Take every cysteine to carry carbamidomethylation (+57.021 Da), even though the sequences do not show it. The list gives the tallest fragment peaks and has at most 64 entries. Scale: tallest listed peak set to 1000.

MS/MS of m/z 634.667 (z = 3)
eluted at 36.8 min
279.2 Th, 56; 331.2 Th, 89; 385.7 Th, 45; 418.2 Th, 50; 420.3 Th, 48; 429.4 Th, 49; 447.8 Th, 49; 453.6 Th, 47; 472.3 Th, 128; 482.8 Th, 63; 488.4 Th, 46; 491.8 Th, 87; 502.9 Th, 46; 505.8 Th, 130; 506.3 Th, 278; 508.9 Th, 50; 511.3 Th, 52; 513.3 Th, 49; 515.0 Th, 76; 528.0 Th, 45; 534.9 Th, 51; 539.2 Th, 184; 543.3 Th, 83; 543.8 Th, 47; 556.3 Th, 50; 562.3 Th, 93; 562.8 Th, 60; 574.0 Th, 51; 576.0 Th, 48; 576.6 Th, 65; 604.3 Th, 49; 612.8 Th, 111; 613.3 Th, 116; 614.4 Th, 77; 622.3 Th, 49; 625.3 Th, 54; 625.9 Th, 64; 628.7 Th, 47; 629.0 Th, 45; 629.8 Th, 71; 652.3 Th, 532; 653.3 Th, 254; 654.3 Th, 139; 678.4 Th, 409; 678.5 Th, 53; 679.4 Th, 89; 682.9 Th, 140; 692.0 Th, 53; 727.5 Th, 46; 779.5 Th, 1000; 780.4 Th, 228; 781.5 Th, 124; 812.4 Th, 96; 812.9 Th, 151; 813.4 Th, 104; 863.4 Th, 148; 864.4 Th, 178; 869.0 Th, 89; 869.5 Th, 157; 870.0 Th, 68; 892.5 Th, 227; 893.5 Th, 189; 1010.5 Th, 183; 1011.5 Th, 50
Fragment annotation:
279.2 y(2)
505.8 b(10)^2
539.2 b(6)
562.3 b(11)^2
612.8 b(12)^2
625.9 y(11)^2
652.3 b(7)
653.3 b(7) isotope
678.4 y(6)
779.5 y(7)
780.4 y(7) isotope
812.4 b(16)^2
863.4 b(9)
869.0 b(17)^2
892.5 y(8)
1010.5 b(10)
1011.5 b(10) isotope
First choice: HGGTGELPNFITGSRVIF
Confidence in the match: 0.90
Formula: C86H132N24O25
Share of listed intensity explained: 51%
Backbone bonds with an ion: 8 of 17
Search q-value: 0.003
Protein match: Aryl-hydrocarbon-interacting protein-like 1 (AIPL1, Q9NZN9)
Residues: 18-35
Precursor neutral mass: 1900.979 Da
Order taken from the database: H1-E6, P8-N9, G13-V16

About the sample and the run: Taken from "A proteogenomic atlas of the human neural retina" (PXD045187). Taxonomy: Homo sapiens. Retina homogenised, reduced/alkylated, in-solution digestion with trypsin, chymotrypsin or LysC+AspN; Evosep One C18 (30 samples/day), timsTOF Pro 2, positive mode dda-PASEF. The sample: material: neural retina; clinical group: healthy (no visual impairment). Enzyme: chymotrypsin. The peptides were measured on timsTOF Pro 2. Fragment tolerance: 0.5 m/z.